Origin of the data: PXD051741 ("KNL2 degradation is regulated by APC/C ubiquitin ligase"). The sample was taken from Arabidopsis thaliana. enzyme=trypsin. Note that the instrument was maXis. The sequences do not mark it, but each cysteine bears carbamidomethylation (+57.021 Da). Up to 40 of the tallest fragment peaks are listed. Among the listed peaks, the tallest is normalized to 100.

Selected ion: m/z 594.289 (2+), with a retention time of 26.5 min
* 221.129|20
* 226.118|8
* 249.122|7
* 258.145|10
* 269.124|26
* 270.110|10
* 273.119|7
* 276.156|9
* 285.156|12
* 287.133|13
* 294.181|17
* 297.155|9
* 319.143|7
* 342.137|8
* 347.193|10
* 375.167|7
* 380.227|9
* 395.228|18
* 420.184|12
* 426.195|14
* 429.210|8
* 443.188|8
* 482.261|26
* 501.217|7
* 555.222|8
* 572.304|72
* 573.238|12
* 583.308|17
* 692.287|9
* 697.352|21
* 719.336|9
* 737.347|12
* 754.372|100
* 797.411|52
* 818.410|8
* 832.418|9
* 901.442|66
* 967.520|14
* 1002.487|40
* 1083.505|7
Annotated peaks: 294.181 y2 +FK | 395.228 y3 +T | 482.261 y4 +S | 583.308 y5 +T | 697.352 y6 +N | 754.372 y7 +G | 901.442 y8 +F | 1002.487 y9 +T | 287.133 b3 +NAT | 737.347 y7-NH3 | 269.124 b3-H2O | 270.110 b3-NH3 | 221.129 int. TF-CO | 249.122 int. TF | 273.119 int. GNT | 319.143 int. FGN | 420.184 int. TFGN
Call: NATFGNTSTFK (confidence 99%)
Modified residues: none
Calculated mass: 1186.5619 Da
Bond coverage: 8 of 10
Measured neutral mass: 1186.563 Da
Order not fixed by the main ion series: N1-A2, F10-K11